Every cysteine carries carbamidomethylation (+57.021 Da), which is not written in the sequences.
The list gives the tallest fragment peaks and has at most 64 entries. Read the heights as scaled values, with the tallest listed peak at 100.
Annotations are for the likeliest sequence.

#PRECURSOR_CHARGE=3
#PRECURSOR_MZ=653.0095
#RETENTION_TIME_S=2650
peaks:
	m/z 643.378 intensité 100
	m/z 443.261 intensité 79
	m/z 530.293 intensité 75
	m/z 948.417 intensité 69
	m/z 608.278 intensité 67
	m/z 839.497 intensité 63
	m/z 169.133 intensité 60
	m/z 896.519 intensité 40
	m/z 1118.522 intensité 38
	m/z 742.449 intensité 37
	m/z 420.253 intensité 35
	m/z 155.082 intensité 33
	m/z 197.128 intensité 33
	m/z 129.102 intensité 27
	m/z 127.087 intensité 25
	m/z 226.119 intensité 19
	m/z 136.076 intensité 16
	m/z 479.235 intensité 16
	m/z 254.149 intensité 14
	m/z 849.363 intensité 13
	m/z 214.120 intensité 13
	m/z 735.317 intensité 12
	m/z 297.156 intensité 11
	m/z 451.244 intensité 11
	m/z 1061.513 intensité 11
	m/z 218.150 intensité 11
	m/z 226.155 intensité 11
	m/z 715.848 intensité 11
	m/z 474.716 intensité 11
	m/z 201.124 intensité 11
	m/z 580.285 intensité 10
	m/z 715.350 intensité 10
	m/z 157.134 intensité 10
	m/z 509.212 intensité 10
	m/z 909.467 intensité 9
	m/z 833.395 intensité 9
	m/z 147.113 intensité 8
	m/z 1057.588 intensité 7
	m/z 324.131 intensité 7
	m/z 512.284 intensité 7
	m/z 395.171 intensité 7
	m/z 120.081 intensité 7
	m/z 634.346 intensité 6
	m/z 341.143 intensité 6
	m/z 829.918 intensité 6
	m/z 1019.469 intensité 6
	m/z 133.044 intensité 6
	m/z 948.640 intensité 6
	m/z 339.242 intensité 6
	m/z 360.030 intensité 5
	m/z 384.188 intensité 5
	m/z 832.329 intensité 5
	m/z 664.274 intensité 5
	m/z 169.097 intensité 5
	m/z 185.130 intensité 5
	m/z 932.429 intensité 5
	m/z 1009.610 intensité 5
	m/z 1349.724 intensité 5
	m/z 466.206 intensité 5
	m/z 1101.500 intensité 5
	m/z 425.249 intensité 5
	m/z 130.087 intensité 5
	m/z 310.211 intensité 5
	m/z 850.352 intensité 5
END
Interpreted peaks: y1+ +K = 147.113, y2+ +A = 218.150, y4+ +PQ = 443.261, y5+ +S = 530.293, y6+ +I = 643.378, y7+ +V = 742.449, y8+ +P = 839.497, y8++ = 420.253, y9+ +G = 896.519, y10+ +L = 1009.610, b2+ +VN = 214.120, b5+ +AGH = 479.235, b6+ +E = 608.278, b9+ +PGA = 833.395, b10+ +D = 948.417, b10++ = 474.716, b11+ +L = 1061.513, b12+ +G = 1118.522, y1-H2O+ = 129.102, y1-NH3+ = 130.087, y2-NH3+ = 201.124, y4-H2O+ = 425.249, y5-H2O+ = 512.284, b12-NH3+ = 1101.500, a5+ = 451.244, a6+ = 580.285, int. PG-CO = 127.087, int. PG = 155.082, int. PV-CO = 169.133, int. PV = 197.128, int. PQ = 226.119, int. GPV = 254.149, int. PQA = 297.156, int. PVI = 310.211, int. GHE = 324.131, int. PGAD = 341.143, int. SPQA = 384.188, int. AGHE = 395.171
Candidate: VNAGHEPGADLGPVISPQAK
Probability: 99%
Alternative assignments: n/a
Calculated mass: 1956.0065 Da
Mass error: +0.1 ppm
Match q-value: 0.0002
Order taken from the database: V1-N2, A3-H5, P7-A9, P17-Q18

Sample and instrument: Proteins were proteolysed with trypsin. The measurements were made on Q Exactive HF.